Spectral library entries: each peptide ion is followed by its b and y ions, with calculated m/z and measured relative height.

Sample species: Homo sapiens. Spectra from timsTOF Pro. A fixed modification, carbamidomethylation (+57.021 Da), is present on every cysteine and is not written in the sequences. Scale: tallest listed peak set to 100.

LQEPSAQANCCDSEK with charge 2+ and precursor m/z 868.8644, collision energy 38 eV
242.150 60 b2
371.193 100 b3
478.214 75 y4
638.245 71 y5
754.373 53 b7
798.276 98 y6
912.319 54 y7
983.356 39 y8
1182.451 45 y10
1269.483 56 y11
1366.536 16 y12

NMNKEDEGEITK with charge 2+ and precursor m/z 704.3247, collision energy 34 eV
246.091 46 b2
248.160 63 y2
547.309 61 y5
617.271 21 b5
676.351 62 y6
920.421 37 y8
1047.405 59 b9
1048.516 50 y9
1160.489 100 b10
1162.559 65 y10

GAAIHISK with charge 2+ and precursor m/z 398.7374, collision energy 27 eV
234.145 100 y2
347.229 72 y3
484.288 64 y4
597.372 62 y5
668.409 25 y6
739.446 42 y7

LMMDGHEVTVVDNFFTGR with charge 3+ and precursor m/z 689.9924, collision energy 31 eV
232.140 64 y2
333.188 88 y3
478.235 27 y8(2+)
480.257 53 y4
491.199 67 b4
578.293 77 y10(2+)
627.325 41 y5
721.326 63 b13(2+)
741.368 50 y6
794.860 23 b14(2+)
814.322 38 b7
856.395 47 y7
912.423 61 y16(2+)
913.391 37 b8
955.463 100 y8
977.943 25 y17(2+)
1014.438 38 b9
1054.532 37 y9
1113.507 27 b10
1327.602 20 b12
1441.645 47 b13

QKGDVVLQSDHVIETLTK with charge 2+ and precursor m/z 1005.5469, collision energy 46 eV
429.209 29 b4
462.292 71 y4
528.278 51 b5
591.335 100 y5
627.346 47 b6
704.419 43 y6
940.546 44 y8
1055.573 71 y9
1142.605 78 y10
1207.607 42 b11
1383.748 67 y12
1419.759 48 b13

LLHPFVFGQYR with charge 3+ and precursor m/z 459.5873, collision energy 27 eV
338.182 39 y2
364.234 39 b3
461.287 27 b4
466.241 45 y3
523.262 73 y4
608.355 31 b5
670.331 100 y5
707.424 11 b6
769.399 35 y6
916.468 37 y7
1013.520 28 y8